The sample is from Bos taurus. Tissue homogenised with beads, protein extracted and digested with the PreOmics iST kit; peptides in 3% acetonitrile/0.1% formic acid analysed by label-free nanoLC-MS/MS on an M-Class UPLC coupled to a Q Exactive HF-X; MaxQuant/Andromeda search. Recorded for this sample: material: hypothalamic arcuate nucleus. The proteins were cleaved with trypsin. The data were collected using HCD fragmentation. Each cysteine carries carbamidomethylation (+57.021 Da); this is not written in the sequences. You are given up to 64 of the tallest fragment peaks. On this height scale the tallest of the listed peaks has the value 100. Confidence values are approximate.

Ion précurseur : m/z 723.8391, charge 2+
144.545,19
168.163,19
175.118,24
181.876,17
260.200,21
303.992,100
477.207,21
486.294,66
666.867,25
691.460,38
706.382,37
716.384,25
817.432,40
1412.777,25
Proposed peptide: SDANNQTTEPELK, 0.90
Formula: C58H95N17O26
Calculated mass: 1445.6634 Da
Precursor error: +0.2 ppm
Matched intensity: 32%
Backbone bonds with an ion: 4 of 12
Protein: Neutrophil cytosol factor 2 (NCF2, O77775)
Protein positions: 446-458
Species: Bos taurus
Order taken from the database: S1-Q6, T8-E9, P10-E11, L12-K13
Identified fragments: 260.200 [y2+]; 486.294 [y4+]; 716.384 [y6+]; 817.432 [y7+]